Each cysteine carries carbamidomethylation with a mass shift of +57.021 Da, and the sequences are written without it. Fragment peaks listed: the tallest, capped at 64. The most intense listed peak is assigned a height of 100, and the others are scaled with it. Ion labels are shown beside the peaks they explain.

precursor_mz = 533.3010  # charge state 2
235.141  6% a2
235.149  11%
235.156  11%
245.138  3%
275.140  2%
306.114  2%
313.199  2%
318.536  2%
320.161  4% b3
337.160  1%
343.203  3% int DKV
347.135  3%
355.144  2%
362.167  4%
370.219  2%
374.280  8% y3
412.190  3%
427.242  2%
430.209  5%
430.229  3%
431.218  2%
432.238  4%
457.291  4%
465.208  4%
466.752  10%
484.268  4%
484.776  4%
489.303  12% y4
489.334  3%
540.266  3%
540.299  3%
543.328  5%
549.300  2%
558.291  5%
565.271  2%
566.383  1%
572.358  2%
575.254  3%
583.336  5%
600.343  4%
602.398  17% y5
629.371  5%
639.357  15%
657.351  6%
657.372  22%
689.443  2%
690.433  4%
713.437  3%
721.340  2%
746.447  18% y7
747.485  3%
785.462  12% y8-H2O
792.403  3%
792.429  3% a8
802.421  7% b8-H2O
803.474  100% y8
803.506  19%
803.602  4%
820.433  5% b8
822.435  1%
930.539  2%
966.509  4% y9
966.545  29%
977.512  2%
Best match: VYGGSLDKVK (prob. 0.99)
Modified residues: none; Monoisotopic mass: 1064.5866 Da; Precursor error: +0.8 ppm; Matched intensity: 44%; Bonds covered: 7 of 9

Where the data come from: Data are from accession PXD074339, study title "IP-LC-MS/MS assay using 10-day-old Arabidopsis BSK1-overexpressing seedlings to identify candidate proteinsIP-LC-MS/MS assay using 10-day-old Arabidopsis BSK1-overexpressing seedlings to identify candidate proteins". Source organism: Arabidopsis thaliana. The study seeks proteins that interact with the kinase BSK1 in Arabidopsis. Sample details: material: seedlings; time: 10 days; extract: anti-GFP immunoprecipitation. Digestion of the proteins employed trypsin. Acquisition: CID on timsTOF Pro.